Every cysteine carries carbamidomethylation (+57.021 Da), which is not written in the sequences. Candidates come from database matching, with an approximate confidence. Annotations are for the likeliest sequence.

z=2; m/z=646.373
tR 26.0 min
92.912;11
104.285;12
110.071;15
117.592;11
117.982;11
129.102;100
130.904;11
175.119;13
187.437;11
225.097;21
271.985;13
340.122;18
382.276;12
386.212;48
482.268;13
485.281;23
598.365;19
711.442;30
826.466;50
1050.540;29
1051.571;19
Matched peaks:
- 175.119: y1 +R
- 386.212: y4 +GPG
- 485.281: y5 +V
- 598.365: y6 +L
- 711.442: y7 +L
- 826.466: y8 +D
- 482.268: y9 2+ +H
- 225.097: int SH
- 340.122: int SHD
- 110.071: imm. H
Leading candidate: LKSHDLLVGPGR (98%)
Mods: none | Chemical formula: C57H98N18O16 | Theoretical neutral mass: 1290.7408 Da | Intensity explained: 51% | Bond coverage: 7 of 11 | Organism: Nitrospira moscoviensis | Precursor neutral mass: 1290.731 Da | Order not fixed by the main ion series: L1-S3, G9-G11

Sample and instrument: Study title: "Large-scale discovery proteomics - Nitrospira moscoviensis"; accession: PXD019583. The sample was sourced from Nitrospira moscoviensis. Experimental condition: run type: fraction series; strain: M-1; genome: NZ_CP011801.1; material: cells; medium: NOB mineral salts medium with nitrite; setting: membrane bioreactor, steady state; extract: soluble protein fraction, high pH reversed-phase fractionated; fraction: high pH fraction 5. Cleavage enzyme: trypsin. MS used: Q Exactive.